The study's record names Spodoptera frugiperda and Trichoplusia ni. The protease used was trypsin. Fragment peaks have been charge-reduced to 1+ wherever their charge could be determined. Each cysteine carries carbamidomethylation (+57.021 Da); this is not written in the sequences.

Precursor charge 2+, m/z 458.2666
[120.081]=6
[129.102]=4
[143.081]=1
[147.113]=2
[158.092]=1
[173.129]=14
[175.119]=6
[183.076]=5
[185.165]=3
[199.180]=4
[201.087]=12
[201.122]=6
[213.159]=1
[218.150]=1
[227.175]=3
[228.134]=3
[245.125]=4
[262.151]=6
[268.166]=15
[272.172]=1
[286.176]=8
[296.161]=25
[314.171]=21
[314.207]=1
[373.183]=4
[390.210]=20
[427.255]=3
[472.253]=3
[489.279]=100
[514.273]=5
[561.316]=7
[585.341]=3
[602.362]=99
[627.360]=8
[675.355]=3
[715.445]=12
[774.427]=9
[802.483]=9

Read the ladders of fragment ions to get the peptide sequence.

The precursor at m/z 458.2666 with charge 2+ has a neutral mass of 914.519 Da.

Stepping through the y ions from the C-terminus, beginning from water plus a proton (19.018):
y1 175.119: +156.101 = R
y2 262.151: +87.032 = S
y3 390.210: +128.059 = Q
y4 489.279: +99.069 = V
y5 602.362: +113.083 = L/I
y6 715.445: +113.083 = L/I
y7 802.483: +87.038 = S
From: last y ion; to: whole peptide (MH+); difference: 113.04 = A with the terminal +42.01

We read the b series from the N-terminus, starting from a proton (1.007):
b2 201.087: +200.080 = a gap consistent with A + E
b3 314.171: +113.084 = L/I
b4 427.255: +113.084 = L/I

Peptide match [+42.0106]-ASLIVQSR; calc. mass 914.519 Da. Note that the steps do not separate L from I.

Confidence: 0.99
Annotation:
  158.09 y1-NH3
  173.13 internal SL-CO
  175.12 y1
  183.08 b2-H2O
  185.17 internal IV-CO
  199.18 internal LI-CO
  201.09 b2
  201.12 internal SL
  213.16 internal IV
  227.18 internal LI
  228.13 internal VQ
  245.13 y2-NH3
  262.15 y2
  286.18 a3
  296.16 b3-H2O
  314.17 b3
  314.21 internal SLI
  373.18 y3-NH3
  390.21 y3
  427.26 b4
  472.25 y4-NH3
  489.28 y4
  585.34 y5-NH3
  602.36 y5
  715.45 y6
  802.48 y7